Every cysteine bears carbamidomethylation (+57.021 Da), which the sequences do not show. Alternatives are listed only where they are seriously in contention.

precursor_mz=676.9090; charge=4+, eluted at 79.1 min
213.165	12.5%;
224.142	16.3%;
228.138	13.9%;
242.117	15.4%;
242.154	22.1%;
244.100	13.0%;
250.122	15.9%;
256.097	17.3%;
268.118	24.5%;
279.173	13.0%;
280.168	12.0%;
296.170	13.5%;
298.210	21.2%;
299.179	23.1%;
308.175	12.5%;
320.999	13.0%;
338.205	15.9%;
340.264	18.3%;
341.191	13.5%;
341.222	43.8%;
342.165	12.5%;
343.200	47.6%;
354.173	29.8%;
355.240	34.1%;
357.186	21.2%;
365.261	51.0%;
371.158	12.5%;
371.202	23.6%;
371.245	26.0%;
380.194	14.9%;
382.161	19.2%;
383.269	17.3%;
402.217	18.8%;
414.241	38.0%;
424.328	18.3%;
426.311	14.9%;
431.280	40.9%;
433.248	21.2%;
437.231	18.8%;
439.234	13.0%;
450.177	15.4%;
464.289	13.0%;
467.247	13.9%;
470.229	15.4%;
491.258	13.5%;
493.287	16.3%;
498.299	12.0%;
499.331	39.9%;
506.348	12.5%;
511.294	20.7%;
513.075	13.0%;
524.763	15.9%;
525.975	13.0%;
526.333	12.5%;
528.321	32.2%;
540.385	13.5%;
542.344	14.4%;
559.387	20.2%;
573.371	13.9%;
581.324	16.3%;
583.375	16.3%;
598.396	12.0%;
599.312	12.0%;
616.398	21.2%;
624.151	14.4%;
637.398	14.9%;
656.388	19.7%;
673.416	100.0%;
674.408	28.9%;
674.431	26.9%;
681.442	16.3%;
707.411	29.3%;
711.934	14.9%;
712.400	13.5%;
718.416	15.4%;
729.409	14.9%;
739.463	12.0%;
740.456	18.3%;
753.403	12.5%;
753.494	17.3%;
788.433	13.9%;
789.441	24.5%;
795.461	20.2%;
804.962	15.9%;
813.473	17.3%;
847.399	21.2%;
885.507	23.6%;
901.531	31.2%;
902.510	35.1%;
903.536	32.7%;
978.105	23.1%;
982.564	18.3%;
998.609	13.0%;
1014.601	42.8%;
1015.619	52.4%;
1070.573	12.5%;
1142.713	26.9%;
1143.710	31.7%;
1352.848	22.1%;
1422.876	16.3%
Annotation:
| m/z | ion |
|---|---|
| 431.280 | y3 +QKR |
| 616.398 | y5 +GK |
| 673.416 | y6 +G |
| 788.433 | y7 +D |
| 901.531 | y8 +I |
| 1014.601 | y9 +L |
| 1142.713 | y10 +K |
| 1352.848 | y12 +PI |
| 813.473 | y15 2+ +EGS |
| 414.241 | b4 |
| 753.494 | b7 +LIL |
| 542.344 | y4-NH3 |
| 656.388 | y6-NH3 |
| 1422.876 | y13-NH3 |
| 711.934 | y13-NH3 2+ |
| 740.456 | y14-NH3 2+ |
| 804.962 | y15-NH3 2+ |
| 242.117 | int. GSP |
| 340.264 | int. LIL |
| 341.222 | int. ILN |
| 343.200 | int. ITQ |
| 355.240 | int. QLI |
| 371.158 | int. EGSP |
| 1143.710 | y10 isotope |
Peptide candidates:
- AITQLILNLVEGSPIKLIDGGKQKR (strong)
Formula: C121H214N34O35; Precursor mass error: +2.1 ppm; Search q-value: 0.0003; Stretches of unproven order: A1-Q4, N8-V10, E11-S13, P14-I15, G21-K22, Q23-R25

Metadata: Proteolysis was carried out with trypsin.